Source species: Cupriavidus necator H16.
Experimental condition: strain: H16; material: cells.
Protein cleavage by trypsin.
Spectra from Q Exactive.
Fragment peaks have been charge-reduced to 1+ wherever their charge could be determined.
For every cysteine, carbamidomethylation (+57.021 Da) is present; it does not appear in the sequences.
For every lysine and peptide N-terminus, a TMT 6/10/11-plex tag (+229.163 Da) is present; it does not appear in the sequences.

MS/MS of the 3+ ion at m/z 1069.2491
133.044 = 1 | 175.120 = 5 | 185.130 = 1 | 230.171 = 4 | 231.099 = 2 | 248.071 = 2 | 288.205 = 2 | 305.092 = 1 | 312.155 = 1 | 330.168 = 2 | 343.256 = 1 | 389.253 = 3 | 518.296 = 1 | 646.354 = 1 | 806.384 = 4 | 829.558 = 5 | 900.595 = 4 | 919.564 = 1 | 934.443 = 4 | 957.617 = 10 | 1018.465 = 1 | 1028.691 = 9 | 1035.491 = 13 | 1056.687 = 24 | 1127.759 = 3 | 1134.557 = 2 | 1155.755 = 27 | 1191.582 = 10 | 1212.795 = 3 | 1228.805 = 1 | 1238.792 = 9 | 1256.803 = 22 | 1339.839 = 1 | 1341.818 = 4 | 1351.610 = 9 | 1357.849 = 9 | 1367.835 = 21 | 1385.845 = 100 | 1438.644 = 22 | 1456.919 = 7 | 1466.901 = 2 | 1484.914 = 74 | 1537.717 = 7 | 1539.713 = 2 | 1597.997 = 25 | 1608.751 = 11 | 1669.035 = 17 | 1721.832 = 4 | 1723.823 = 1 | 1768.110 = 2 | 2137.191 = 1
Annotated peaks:
1385.845	b9
1484.914	b10
1155.755	b7
1597.997	b11
1056.687	b6
1438.644	y12
1256.803	b8
1367.835	b9-H2O
1669.035	b12
1035.491	y8
1608.751	y14
1191.582	y10
957.617	b5
1357.849	a9
1351.610	y11
1238.792	b8-H2O
1028.691	a6
1537.717	y13
1456.919	a10
829.558	b3
175.120	y1
1721.832	y15
230.171	intact tag
900.595	b4
934.443	y7
806.384	y6
1127.759	a7
389.253	y3
1134.557	y9
1768.110	b13
330.168	VTE internal
288.205	y2
231.099	TE internal
1466.901	b10-H2O
248.071	SC internal
305.092	SCG internal
343.256	b1
518.296	y4
133.044	imm. C(cam)
312.155	VTE-H2O internal
646.354	y5
1018.465	y8-NH3
919.564	b14-NH3++
1228.805	a8
185.130	IA internal
Top hit: LKEAGVVTEVIAVSCGVTQCQETLR - confident, 99%
Formula: C131[13C]8H239N35[15N]2O44S2 | Calculated mass: 3204.7252 Da | Error: +0.1 ppm | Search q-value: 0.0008 | Protein's organism: Cupriavidus necator | Precursor neutral mass: 3204.725 Da | Order taken from the database: K2-E3